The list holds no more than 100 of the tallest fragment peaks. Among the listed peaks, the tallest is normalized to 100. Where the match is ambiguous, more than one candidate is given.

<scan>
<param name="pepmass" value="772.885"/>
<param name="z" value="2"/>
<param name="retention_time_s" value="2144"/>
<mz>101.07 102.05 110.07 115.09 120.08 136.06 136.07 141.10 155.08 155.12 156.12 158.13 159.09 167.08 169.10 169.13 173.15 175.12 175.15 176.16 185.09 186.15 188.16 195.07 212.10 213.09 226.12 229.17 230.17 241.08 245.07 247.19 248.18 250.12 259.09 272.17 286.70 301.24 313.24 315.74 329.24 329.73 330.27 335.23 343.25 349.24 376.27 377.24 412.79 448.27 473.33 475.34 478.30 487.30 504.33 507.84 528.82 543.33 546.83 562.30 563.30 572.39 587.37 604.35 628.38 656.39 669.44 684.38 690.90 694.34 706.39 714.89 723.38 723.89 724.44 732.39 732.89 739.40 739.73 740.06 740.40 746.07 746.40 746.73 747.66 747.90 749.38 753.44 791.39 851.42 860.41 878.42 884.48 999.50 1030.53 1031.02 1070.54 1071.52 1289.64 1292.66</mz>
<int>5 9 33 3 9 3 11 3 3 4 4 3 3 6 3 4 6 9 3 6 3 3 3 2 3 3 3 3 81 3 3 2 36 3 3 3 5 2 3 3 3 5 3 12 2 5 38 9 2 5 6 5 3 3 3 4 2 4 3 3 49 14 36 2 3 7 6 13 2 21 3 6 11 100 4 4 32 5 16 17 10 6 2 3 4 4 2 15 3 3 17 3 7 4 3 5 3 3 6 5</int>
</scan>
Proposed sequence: (+229.16)-FADMPS(+79.97)PNK(+229.16)
Conf.: 99%
Formula: C60[13C]8H108N13[15N]2O21PS | Calculated mass: 1543.7512 Da | Intensity explained: 47% | Bonds covered: 7 of 8 | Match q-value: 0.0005 | Taxon: Danio rerio | Measured neutral mass: 1543.755 Da | Order not fixed by the main ion series: P7-N8
Assignments: 723.89 [p-H3PO4^2+]; 230.17 [intact tag]; 563.30 [b3]; 376.27 [y1]; 587.37 [y3]; 694.34 [b4]; 860.41 [b6-H3PO4]; 753.44 [y5-H3PO4]; 377.24 [b1]; 120.08 [imm. F]; 884.48 [y6-H3PO4]; 656.39 [y4-H3PO4]; 349.24 [a1]; 448.27 [b2]; 999.50 [y7-H3PO4]; 1070.54 [y8-H3PO4]; 791.39 [b5]; 851.42 [y5]

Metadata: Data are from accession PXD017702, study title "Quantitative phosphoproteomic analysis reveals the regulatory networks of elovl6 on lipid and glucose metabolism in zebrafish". Sample from Danio rerio. Recorded for this sample: material: liver; extract: IMAC phosphopeptide enrichment; tmt mix: wild type and elovl6 knockout livers. Proteins were proteolysed with trypsin. MS2 spectra: HCD, acquired on Q Exactive Plus.